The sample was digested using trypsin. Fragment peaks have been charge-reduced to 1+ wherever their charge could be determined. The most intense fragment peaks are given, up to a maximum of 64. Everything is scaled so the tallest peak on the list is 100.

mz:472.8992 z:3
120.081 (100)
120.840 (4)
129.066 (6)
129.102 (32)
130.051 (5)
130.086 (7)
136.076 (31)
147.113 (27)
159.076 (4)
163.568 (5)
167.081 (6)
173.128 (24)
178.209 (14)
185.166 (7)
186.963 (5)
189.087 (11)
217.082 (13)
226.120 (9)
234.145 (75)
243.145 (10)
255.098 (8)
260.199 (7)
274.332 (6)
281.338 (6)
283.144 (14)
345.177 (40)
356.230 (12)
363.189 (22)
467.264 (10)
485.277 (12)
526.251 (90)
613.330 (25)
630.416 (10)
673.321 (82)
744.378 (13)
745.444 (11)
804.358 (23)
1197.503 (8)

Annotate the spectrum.
y1 = 147.113, y2 = 234.145, y3 = 363.189, y4 = 526.251, y5 = 673.321, y6 = 804.358, b2 = 243.145, b3 = 356.230, b4 = 485.277, b5 = 613.330, b6 = 744.378, y1-18 = 129.102, y1-17 = 130.086, y3-18 = 345.177, b2-17 = 226.120, b4-18 = 467.264, int(ES-28) = 189.087, int(ES) = 217.082, imm F = 120.081, imm Y = 136.076

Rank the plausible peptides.
NKIEQMFYESK
P(correct): 99%

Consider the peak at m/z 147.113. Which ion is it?
m/z 147.113: y1, the last residue (K), charge 1+.

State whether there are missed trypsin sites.
The peptide has 1, after K2.

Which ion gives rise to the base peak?
m/z 120.081 is due to imm F, that is, the immonium ion of phenylalanine.

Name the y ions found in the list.
y1, y2, y3, y4, y5 and y6.